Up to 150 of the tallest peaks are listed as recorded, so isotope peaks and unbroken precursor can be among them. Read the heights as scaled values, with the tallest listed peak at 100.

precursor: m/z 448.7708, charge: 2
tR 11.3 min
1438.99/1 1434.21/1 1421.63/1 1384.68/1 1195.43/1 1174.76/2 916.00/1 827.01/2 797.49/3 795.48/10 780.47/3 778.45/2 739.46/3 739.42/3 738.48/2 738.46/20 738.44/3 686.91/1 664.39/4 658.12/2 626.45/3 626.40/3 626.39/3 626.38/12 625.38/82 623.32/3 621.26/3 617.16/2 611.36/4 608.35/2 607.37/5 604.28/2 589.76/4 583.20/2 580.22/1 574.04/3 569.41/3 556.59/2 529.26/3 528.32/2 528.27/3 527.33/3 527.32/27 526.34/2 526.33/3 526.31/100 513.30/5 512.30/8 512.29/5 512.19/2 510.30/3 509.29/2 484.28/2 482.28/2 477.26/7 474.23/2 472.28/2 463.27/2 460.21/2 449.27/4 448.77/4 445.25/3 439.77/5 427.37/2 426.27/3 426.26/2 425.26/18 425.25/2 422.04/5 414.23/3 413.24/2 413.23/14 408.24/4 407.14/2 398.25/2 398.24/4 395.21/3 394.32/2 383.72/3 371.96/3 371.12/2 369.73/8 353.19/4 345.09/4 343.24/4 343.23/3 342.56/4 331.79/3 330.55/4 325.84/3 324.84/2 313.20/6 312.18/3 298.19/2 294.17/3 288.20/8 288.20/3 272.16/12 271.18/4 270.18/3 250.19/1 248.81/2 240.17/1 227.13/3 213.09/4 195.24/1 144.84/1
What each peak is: 526.31 y4; 625.38 y5; 527.32 y4 isotope; 738.46 y6; 425.26 y3; 272.16 b3; 626.38 y5 isotope; 795.48 y7; 369.73 y6(2+); 288.20 y2; 313.20 y5(2+); 607.37 y5-H2O; 439.77 precursor-H2O(2+); 271.18 y2-NH3; 408.24 y3-NH3; 426.27 y3 isotope; 626.39 y5 isotope; 270.18 internal GLV; 739.46 y6 isotope; 398.25 y7(2+); 778.45 y7-NH3; 472.28 b5; 509.29 y4-NH3; 608.35 y5-NH3
Best candidate: TGLVTHRL, high, 99%
Mods: none
Calculated monoisotopic mass: 895.5240 Da
Error: +3.5 ppm
Share of listed intensity explained: 59%
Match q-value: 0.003
From protein: Supervillin (Svil, Q8K4L3)
Protein positions: 27-34
Measured neutral mass: 895.527 Da

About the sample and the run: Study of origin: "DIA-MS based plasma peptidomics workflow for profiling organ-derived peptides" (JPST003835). The sample was taken from Mus musculus. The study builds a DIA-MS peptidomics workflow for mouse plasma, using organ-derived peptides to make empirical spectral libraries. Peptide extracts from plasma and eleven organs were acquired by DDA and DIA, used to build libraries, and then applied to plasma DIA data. Which protease was used? None; the peptides were measured undigested. The instrument used was timsTOF HT.